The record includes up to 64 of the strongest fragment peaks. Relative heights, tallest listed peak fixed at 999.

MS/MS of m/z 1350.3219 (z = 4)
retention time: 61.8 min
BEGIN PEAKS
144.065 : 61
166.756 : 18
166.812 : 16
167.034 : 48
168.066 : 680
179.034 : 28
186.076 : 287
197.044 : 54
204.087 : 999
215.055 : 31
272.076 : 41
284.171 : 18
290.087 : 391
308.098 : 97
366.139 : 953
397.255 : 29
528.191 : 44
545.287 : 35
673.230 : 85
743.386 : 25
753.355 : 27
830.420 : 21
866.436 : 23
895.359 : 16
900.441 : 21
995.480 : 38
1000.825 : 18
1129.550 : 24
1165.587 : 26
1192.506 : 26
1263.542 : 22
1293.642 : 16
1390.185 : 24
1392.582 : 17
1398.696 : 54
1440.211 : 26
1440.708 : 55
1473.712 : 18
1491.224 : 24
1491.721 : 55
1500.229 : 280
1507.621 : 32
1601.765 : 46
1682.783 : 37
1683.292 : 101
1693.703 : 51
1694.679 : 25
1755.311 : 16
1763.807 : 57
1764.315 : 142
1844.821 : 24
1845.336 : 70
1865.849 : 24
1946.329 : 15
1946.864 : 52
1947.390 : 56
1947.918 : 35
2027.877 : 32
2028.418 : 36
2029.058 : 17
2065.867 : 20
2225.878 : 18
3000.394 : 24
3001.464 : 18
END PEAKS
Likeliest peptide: GDTHTQILEGLQFN(HexNAc5Hex6NeuGc2)LTQTSEADIHK
Match confidence: probable, 90%
Modified residues: an N-glycan of composition HexNAc5Hex6NeuGc2 on N14; Formula: C218H349N41O116; Calculated monoisotopic mass: 5397.2671 Da; Cleavages seen: 10 of 24; Neutral mass: 5397.258 Da; Residues the ladder does not order: G1-I7, G10-L11, N14-L15, T16-Q17, T18-D22, H24-K25
Ion assignments: 284.17 (y2), 397.26 (y3), 900.44 (y8), 1129.55 (y10), 753.36 (b7), 866.44 (b8), 995.48 (b9), 1165.59 (b11), 1293.64 (b12), 1440.71 (b13), 144.07 (ox HexNAc fragment), 168.07 (ox HexNAc-2H2O), 186.08 (ox HexNAc-H2O), 204.09 (ox HexNAc), 290.09 (ox NeuGc-H2O), 308.10 (ox NeuGc), 366.14 (ox HexHexNAc), 528.19 (ox Hex2HexNAc), 1398.70 (Y0++), 1500.23 (Y1++), 1601.77 (Y2++), 1682.78 (Y3++), 1683.29 (Y3++ isotope)

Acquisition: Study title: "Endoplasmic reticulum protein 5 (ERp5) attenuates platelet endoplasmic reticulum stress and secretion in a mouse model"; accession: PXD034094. Sample: Mus musculus. Conditions of this sample: genotype: wild type; material: platelet releasate; treatment: thrombin 0.5 U/ml; time: 5 min; sex: male. The protein sample was treated with trypsin for digestion. Instrument = Q Exactive HF; fragmentation = HCD.